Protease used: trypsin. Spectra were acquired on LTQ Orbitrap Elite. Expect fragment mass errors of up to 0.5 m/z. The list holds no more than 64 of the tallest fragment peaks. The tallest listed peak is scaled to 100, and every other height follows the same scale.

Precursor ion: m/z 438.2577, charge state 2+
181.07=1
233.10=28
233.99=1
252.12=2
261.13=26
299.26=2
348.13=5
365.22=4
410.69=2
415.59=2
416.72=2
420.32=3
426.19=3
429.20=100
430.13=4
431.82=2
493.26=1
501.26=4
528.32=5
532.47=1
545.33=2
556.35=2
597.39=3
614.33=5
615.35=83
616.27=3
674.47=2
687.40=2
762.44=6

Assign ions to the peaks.
181.07 y(1) +R[Label:13C(6)]; 252.12 y(2) +A; 365.22 y(3) +I; 528.32 y(4) +Y; 615.35 y(5) +S; 762.44 y(6) +F; 261.13 b(2) +IF; 348.13 b(3) +S; 597.39 y(5)-H2O; 299.26 y(5)-H2O²⁺; 493.26 b(4)-H2O; 233.10 a(2); 429.20 parent-H2O²⁺; 616.27 y(5) iso1

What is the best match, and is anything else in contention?
IFSYIAR[Label:13C(6)]
Probability: 99%

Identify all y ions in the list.
y1, y2, y3, y4, y5 and y6.

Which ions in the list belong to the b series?
b2 and b3.